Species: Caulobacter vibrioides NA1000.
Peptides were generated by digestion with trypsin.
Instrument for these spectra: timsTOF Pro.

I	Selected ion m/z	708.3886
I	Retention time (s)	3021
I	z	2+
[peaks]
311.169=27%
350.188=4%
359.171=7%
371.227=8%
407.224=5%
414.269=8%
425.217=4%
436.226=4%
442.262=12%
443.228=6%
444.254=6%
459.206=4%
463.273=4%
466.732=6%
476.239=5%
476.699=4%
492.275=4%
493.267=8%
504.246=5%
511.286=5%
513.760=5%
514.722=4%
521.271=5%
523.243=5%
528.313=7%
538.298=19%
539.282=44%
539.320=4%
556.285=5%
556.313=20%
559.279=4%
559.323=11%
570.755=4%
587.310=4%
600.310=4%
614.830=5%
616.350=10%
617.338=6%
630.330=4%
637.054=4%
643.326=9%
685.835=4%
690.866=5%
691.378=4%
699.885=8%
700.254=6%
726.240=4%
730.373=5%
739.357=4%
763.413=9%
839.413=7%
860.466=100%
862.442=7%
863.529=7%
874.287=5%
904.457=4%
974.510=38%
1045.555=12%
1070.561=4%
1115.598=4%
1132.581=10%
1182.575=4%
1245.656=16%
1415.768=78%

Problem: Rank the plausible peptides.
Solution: LGLSANPFGPIMAK (confidence 99%)

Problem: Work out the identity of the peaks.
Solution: y_5+ at 559.32, y_6+ at 616.35, y_7+ at 763.41, y_8+ at 860.47, y_9+ at 974.51, y_10+ at 1045.56, y_11+ at 1132.58, y_12+ at 1245.66, b_4+ at 371.23, b_5+ at 442.26, b_6+ at 556.31, y_12-NH3++ at 614.83, y_13-NH3++ at 643.33, b_6-H2O+ at 538.30, b_6-NH3+ at 539.28, a_5+ at 414.27, a_6+ at 528.31, p-NH3++ at 699.89, p+ at 1415.77, internal NPF at 359.17